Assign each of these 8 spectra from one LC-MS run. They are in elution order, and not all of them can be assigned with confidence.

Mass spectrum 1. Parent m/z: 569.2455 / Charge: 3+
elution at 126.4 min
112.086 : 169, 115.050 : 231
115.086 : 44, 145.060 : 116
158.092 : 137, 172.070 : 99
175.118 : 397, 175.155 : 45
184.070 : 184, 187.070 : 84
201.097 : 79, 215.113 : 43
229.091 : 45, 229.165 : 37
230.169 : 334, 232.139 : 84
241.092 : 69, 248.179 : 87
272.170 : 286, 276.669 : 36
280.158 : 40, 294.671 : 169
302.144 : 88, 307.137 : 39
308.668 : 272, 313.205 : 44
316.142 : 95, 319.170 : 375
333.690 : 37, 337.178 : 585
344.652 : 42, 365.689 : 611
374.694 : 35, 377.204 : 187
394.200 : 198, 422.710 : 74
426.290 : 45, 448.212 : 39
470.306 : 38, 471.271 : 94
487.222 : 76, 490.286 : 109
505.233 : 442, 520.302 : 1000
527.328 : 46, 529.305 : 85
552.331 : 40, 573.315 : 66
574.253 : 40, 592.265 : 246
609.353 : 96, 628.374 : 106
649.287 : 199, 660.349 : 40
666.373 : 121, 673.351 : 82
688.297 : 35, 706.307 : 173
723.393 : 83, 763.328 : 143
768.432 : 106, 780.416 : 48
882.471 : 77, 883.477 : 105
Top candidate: [+229.1629]-YT[+79.9663]GGDVAPFFS[+79.9663]R
Match probability: 50%
Next best: [+229.1629]-Y[+79.9663]TGGDVAPFFS[+79.9663]R [40%]
Protein match: Gelsolin-like domain-containing protein (CHLRE_12g555550v5, A0A2K3D5U6); Taxon: Chlamydomonas reinhardtii
Assigned peaks (top candidate):
- 175.118: y1
- 574.253: b2
- 688.297: b4
- 158.092: y1-NH3
- 112.086: immonium R-NH3
- 230.169: whole tag

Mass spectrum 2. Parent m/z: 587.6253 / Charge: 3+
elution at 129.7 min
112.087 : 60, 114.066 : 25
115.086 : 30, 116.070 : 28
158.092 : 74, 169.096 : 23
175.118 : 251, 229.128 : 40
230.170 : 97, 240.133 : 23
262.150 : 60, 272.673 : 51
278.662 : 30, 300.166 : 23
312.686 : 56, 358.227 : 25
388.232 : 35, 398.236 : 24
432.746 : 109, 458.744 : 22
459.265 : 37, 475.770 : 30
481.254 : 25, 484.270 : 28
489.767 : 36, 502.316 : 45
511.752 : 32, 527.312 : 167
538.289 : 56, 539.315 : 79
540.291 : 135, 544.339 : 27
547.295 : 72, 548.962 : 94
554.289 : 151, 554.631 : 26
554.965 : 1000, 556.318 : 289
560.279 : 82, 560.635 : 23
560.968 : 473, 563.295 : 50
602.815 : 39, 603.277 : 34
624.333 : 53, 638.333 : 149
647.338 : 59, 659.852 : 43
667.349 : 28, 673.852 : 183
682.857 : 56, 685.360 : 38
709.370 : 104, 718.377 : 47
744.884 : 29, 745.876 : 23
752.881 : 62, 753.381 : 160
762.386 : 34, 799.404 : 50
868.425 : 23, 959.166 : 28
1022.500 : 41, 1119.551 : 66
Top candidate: [+229.1629]-SARPPGS[+79.9663]NEPAAAAR
Match probability: 99%
Chemical formula: C67[13C]4H119N23[15N]O26P; Precursor error: -1.6 ppm; Bond coverage: 7 of 14; Protein match: PAS domain-containing protein (CHLRE_08g362100v5, A0A2K3DGM5); Taxon: Chlamydomonas reinhardtii
Assigned peaks:
- 175.118: y1
- 459.265: y5
- 556.318: y6
- 278.662: y6^2+
- 685.360: y7
- 799.404: y8
- 544.339: b3
- 272.673: b3^2+
- 398.236: b6^2+
- 603.277: b9^2+
- 158.092: y1-NH3
- 229.128: y2-NH3
- 300.166: y3-NH3
- 667.349: y7-H2O
- 868.425: y9-H3PO4
- 1022.500: y11-H3PO4
- 511.752: y11-H3PO4^2+
- 1119.551: y12-H3PO4
- 560.279: y12-H3PO4^2+
- 527.312: b3-NH3
- 312.686: b4-NH3^2+
- 432.746: b7-H3PO4^2+
- 489.767: b8-H3PO4^2+
- 554.289: b9-H3PO4^2+
- 602.815: b10-H3PO4^2+
- 638.333: b11-H3PO4^2+
- 673.852: b12-H3PO4^2+
- 709.370: b13-H3PO4^2+
- 744.884: b14-H3PO4^2+
- 554.965: p-H3PO4^3+
- 169.096: int. PA
- 240.133: int. PAA
- 112.087: immonium R-NH3
- 230.170: whole tag

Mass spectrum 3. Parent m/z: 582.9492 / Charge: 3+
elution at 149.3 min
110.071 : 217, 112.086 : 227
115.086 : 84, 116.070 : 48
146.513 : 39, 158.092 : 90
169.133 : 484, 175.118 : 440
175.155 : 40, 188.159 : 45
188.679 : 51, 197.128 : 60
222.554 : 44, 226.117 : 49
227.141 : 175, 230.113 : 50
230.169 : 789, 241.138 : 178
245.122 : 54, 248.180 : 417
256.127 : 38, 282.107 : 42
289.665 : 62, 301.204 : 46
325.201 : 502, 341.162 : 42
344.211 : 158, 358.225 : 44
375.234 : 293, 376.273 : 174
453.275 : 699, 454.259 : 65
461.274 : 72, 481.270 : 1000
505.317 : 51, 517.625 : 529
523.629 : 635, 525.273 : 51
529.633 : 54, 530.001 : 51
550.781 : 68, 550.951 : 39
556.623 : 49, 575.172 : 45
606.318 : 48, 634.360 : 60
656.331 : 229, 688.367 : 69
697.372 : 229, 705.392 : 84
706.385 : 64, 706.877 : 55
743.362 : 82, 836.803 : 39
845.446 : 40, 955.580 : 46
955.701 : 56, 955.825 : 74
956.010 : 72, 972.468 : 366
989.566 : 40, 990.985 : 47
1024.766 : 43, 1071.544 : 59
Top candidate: [+229.1629]-GGHPVTQSPS[+79.9663]DLSR
Match probability: 55%
Next best: [+229.1629]-GGHPVTQS[+79.9663]PSDLSR [40%]
Protein match: Voltage dependent calcium channel like 1 (CAV2, B9A0U9); Taxon: Chlamydomonas reinhardtii
Assigned peaks (top candidate):
- 175.118: y1
- 375.234: y3
- 344.211: b2
- 481.270: b3
- 241.138: b3^2+
- 289.665: b4^2+
- 158.092: y1-NH3
- 245.122: y2-NH3
- 656.331: y6-H3PO4
- 972.468: y9-H3PO4
- 1071.544: y10-H3PO4
- 453.275: a3
- 110.071: immonium H
- 112.086: immonium R-NH3
- 230.169: whole tag

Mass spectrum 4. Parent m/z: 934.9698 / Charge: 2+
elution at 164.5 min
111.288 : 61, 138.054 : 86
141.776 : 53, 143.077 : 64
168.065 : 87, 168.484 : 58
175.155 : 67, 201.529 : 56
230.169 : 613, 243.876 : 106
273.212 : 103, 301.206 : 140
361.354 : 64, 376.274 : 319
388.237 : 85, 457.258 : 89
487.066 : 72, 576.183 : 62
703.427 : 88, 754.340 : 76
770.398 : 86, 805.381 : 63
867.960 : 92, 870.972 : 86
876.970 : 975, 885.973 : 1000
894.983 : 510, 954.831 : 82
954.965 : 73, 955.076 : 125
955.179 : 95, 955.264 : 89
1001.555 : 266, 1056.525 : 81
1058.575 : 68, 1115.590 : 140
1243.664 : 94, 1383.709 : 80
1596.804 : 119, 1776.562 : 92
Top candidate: [+229.1629]-ASS[+79.9663]AGAGGPGGSGGGGVK[+229.1629]
Match probability: 98%
Chemical formula: C68[13C]8H128N21[15N]2O29P; Precursor error: +3.0 ppm; Bond coverage: 8 of 17; Protein match: Cyclic nucleotide-binding domain-containing protein (CHLRE_01g069837v5, A0A2K3E8I9); Taxon: Chlamydomonas reinhardtii
Assigned peaks:
- 376.274: y1
- 703.427: y6
- 1001.555: y10
- 1058.575: y11
- 1115.590: y12
- 1243.664: y14
- 301.206: b1
- 388.237: b2
- 1383.709: y16-H3PO4
- 457.258: b3-H3PO4
- 770.398: b8-H3PO4
- 273.212: a1
- 885.973: p-H3PO4^2+
- 230.169: whole tag

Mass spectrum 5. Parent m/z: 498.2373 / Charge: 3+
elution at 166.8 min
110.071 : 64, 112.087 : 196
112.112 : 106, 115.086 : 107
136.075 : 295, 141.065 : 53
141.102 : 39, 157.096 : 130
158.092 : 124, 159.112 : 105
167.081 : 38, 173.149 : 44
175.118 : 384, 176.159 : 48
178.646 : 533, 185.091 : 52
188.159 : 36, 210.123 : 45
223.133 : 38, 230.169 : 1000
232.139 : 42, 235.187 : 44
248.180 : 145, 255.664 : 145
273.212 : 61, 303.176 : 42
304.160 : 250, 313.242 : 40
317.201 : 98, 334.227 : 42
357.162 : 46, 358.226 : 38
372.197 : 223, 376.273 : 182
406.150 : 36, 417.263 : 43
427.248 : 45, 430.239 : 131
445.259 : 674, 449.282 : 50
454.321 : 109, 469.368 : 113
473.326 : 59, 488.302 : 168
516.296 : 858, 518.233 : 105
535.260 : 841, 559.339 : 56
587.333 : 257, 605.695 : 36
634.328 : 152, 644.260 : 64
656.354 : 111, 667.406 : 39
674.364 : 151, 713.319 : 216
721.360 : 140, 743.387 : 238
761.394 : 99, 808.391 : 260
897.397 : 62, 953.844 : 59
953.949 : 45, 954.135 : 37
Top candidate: [+229.1629]-SQAASSVYS[+79.9663]AGR
Match probability: 99%
Chemical formula: C56[13C]4H99N17[15N]O24P; Precursor error: -1.4 ppm; Bond coverage: 9 of 11; Protein match: Uncharacterized protein (CHLRE_05g234640v5, A0A2K3DSM6); Taxon: Chlamydomonas reinhardtii
Assigned peaks:
- 175.118: y1
- 232.139: y2
- 303.176: y3
- 317.201: b1
- 445.259: b2
- 516.296: b3
- 587.333: b4
- 674.364: b5
- 761.394: b6
- 158.092: y1-NH3
- 372.197: y4-H3PO4
- 535.260: y5-H3PO4
- 634.328: y6-H3PO4
- 721.360: y7-H3PO4
- 808.391: y8-H3PO4
- 427.248: b2-H2O
- 656.354: b5-H2O
- 743.387: b6-H2O
- 417.263: a2
- 488.302: a3
- 559.339: a4
- 112.087: immonium R-NH3
- 136.075: immonium Y
- 230.169: whole tag

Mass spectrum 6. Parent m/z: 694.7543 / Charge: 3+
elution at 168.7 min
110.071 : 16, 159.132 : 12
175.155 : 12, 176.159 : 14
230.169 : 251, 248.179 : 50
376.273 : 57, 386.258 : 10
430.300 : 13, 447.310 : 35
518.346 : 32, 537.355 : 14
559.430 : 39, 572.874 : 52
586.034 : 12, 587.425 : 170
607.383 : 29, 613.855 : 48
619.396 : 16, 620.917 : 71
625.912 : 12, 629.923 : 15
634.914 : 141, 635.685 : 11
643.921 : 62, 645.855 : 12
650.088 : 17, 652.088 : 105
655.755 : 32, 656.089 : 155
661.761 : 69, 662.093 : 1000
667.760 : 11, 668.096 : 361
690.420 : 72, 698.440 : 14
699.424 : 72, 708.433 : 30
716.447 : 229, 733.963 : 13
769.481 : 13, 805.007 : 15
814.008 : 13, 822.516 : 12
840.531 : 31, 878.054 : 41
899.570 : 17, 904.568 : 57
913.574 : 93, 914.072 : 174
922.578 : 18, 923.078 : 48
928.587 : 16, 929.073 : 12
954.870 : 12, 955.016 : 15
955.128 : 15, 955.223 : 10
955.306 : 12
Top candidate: [+229.1629]-K[+229.1629]PSS[+79.9663]AK[+229.1629]PTAAK[+229.1629]
Match probability: 95%
Chemical formula: C79[13C]16H165N18[15N]4O26P; Precursor error: -0.5 ppm; Bond coverage: 9 of 10; Protein match: PF6 protein (CHLRE_10g434400v5, Q9ATK5); Taxon: Chlamydomonas reinhardtii
Assigned peaks:
- 376.273: y1
- 447.310: y2
- 518.346: y3
- 619.396: y4
- 716.447: y5
- 537.355: y6^2+
- 572.874: y7^2+
- 587.425: b1
- 386.258: b3^2+
- 698.440: y5-H2O
- 699.424: y5-NH3
- 607.383: y8-H3PO4^2+
- 840.531: b4-H3PO4
- 634.914: b6-H3PO4^2+
- 733.963: b8-H3PO4^2+
- 769.481: b9-H3PO4^2+
- 805.007: b10-H3PO4^2+
- 559.430: a1
- 662.093: p-H3PO4^3+
- 230.169: whole tag

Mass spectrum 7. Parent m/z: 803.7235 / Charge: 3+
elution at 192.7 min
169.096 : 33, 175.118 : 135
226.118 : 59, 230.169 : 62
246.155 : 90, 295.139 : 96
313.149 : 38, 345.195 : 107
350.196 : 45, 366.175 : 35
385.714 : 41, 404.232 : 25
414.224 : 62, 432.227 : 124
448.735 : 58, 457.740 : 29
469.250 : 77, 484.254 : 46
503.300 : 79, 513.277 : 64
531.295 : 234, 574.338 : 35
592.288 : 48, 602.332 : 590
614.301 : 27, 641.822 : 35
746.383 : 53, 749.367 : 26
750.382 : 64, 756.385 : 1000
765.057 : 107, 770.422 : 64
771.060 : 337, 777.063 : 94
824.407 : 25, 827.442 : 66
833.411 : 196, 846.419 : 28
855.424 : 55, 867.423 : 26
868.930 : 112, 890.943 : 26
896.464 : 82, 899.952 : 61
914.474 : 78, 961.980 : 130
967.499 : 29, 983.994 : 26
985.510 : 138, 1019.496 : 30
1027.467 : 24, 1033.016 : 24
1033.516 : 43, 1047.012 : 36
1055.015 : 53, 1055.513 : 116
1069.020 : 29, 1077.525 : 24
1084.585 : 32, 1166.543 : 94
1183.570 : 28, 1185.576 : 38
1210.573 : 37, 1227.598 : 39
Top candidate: [+229.1629]-DSVAPAGSAVGGGGAGAMRPTS[+79.9663]AR
Match probability: 75%
Next best: [+229.1629]-DSVAPAGSAVGGGGAGAMRPT[+79.9663]SAR [25%]
Protein match: Uncharacterized protein (CHLRE_01g040600v5, A0A2K3E7E5); Taxon: Chlamydomonas reinhardtii
Assigned peaks (top candidate):
- 175.118: y1
- 246.155: y2
- 345.195: b1
- 432.227: b2
- 531.295: b3
- 602.332: b4
- 770.422: b6
- 827.442: b7
- 914.474: b8
- 985.510: b9
- 1084.585: b10
- 899.952: b19^2+
- 1227.598: y14-H3PO4
- 614.301: y14-H3PO4^2+
- 855.424: y20-H3PO4^2+
- 983.994: y23-H3PO4^2+
- 896.464: b8-H2O
- 967.499: b9-H2O
- 890.943: b19-H2O^2+
- 1033.516: b22-H3PO4^2+
- 404.232: a2
- 503.300: a3
- 574.338: a4
- 771.060: p-H3PO4^3+
- 169.096: int. AP
- 226.118: int. PAG
- 313.149: int. PAGS
- 230.169: whole tag

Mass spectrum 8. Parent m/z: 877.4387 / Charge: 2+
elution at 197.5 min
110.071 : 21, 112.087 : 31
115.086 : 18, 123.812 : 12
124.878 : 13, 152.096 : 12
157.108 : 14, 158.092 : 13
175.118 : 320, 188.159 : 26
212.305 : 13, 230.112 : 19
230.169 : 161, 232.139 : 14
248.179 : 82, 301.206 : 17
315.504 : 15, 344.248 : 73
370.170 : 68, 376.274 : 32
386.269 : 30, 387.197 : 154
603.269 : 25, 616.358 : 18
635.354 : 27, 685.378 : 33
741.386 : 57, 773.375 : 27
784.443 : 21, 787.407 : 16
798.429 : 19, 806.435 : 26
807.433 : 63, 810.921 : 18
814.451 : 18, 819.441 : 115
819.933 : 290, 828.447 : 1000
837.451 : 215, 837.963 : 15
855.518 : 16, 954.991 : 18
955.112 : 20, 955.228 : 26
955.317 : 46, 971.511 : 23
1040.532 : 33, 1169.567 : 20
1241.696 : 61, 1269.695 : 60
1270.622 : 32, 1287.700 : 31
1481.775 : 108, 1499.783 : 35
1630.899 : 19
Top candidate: [+229.1629]-RTES[+79.9663]VVGLSEPDR
Match probability: 99%
Chemical formula: C67[13C]4H122N20[15N]O28P; Precursor error: +1.0 ppm; Bond coverage: 7 of 12; Protein match: EF-hand domain-containing protein (CHLRE_09g399215v5, A0A2K3DEV8); Taxon: Chlamydomonas reinhardtii
Assigned peaks:
- 175.118: y1
- 387.197: y3
- 603.269: y5
- 773.375: y7
- 971.511: y9
- 386.269: b1
- 616.358: b3
- 157.108: y1-H2O
- 158.092: y1-NH3
- 370.170: y3-NH3
- 1040.532: y10-H3PO4
- 1169.567: y11-H3PO4
- 1270.622: y12-H3PO4
- 685.378: b4-H3PO4
- 784.443: b5-H3PO4
- 1269.695: b10-H3PO4
- 635.354: b10-H3PO4^2+
- 1481.775: b12-H3PO4
- 741.386: b12-H3PO4^2+
- 828.447: p-H3PO4^2+
- 112.087: immonium R-NH3
- 230.169: whole tag

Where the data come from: Taxonomy: Chlamydomonas reinhardtii. The sample: method: TMT 6-plex, Q Exactive Plus. Enzyme: trypsin. Method used for fragmentation: HCD.